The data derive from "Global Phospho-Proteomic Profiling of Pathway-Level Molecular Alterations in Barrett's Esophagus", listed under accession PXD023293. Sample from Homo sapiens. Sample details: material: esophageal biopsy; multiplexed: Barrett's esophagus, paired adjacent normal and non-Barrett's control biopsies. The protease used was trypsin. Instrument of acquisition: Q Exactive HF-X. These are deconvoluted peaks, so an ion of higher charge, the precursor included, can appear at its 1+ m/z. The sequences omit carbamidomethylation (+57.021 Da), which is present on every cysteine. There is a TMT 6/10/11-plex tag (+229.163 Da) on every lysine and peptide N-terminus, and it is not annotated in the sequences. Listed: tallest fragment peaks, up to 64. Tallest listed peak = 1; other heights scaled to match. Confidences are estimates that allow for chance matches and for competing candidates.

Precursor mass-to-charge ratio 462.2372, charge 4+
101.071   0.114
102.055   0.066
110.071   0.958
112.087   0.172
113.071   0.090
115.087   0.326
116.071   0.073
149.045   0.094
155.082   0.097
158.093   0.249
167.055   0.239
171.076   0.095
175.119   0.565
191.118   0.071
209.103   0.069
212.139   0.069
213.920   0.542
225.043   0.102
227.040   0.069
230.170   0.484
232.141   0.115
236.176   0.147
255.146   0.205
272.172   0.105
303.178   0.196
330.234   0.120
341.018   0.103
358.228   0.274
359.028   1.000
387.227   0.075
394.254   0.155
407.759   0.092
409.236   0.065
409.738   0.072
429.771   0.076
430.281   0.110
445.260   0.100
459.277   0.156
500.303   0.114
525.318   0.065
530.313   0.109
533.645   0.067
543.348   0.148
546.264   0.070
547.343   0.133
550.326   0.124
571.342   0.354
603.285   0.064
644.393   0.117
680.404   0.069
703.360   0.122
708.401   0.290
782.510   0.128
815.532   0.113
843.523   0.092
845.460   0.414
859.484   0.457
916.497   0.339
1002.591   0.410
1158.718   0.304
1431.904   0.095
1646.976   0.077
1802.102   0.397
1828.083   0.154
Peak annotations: 175.12 is y1 +R, 232.14 is y2 +G, 303.18 is y3 +A, 546.26 is y5 +NE, 603.29 is y6 +G, 571.34 is b4, 708.40 is b5 +H, 845.46 is b6 +H, 916.50 is b7 +A, 158.09 is y1-17, 543.35 is a4, 680.40 is a5, 101.07 is imm(Q), 102.06 is imm(E), 110.07 is imm(H), 112.09 is imm(R-17), 230.17 is intact tag
Candidates, best first: {"GQGVHHAAGQAGNEAGR": "98%"}
Molecular formula: C72[13C]4H121N28[15N]O25
Bond coverage: 9 of 16
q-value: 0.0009
Source protein: Suprabasin (SBSN, Q6UWP8)
Precursor neutral mass: 1844.920 Da
Order not fixed by the main ion series: G1-V4, A8-A11, N13-E14